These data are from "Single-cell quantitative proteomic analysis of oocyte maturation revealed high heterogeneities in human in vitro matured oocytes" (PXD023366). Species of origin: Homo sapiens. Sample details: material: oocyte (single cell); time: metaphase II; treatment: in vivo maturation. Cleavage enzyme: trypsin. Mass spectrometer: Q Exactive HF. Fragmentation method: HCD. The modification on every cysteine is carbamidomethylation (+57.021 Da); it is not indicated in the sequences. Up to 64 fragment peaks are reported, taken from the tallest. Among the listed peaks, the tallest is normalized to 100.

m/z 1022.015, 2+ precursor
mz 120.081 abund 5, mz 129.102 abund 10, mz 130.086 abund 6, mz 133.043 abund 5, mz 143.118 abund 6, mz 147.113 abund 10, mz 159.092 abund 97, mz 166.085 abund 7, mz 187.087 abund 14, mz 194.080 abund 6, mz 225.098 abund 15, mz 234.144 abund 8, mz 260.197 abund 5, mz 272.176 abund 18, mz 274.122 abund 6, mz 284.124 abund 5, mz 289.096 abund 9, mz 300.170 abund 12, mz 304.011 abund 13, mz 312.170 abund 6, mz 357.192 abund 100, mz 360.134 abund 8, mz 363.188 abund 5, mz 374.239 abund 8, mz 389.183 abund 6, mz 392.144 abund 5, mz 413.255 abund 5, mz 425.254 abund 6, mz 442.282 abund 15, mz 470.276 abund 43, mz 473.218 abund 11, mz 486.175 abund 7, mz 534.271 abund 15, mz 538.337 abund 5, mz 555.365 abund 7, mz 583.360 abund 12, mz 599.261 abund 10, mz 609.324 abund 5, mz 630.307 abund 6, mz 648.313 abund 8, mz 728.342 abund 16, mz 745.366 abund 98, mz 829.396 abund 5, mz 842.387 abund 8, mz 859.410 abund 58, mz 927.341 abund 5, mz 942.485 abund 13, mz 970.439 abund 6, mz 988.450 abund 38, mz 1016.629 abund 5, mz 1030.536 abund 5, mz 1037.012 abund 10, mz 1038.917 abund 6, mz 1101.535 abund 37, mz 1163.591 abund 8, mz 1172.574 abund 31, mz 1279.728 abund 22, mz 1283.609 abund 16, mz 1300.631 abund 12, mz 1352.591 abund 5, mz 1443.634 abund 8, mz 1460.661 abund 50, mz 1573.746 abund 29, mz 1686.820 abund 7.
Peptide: GLWILCQALENPNCNLK [0.99]
Elemental formula: C89H143N25O26S2
Calculated monoisotopic mass: 2042.0078 Da
Intensity explained: 82%
Bond coverage: 14 of 16
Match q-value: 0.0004
Order not shown by the fragments: G1-W3
Fragment assignments: 129.102 = y(1)-H2O; 130.086 = y(1)-NH3; 133.043 = immonium C(cam); 143.118 = a(2); 147.113 = y(1); 159.092 = immonium W; 260.197 = y(2); 272.176 = int(LW-CO); 274.122 = int(LC); 289.096 = int(CQ); 300.170 = int(LW); 357.192 = b(3); 360.134 = int(CQA); 374.239 = y(3); 413.255 = int(LWI); 442.282 = a(4); 470.276 = b(4); 473.218 = int(LCQA); 486.175 = int(NPNC); 534.271 = y(4); 555.365 = a(5); 583.360 = b(5); 599.261 = int(PNCNL); 648.313 = y(5); 728.342 = y(6)-NH3; 745.366 = y(6); 842.387 = y(7)-NH3; 859.410 = y(7); 942.485 = b(8); 970.439 = y(8)-H2O; 988.450 = y(8); 1101.535 = y(9); 1172.574 = y(10); 1283.609 = y(11)-NH3; 1300.631 = y(11); 1443.634 = y(12)-NH3; 1460.661 = y(12); 1573.746 = y(13); 1686.820 = y(14)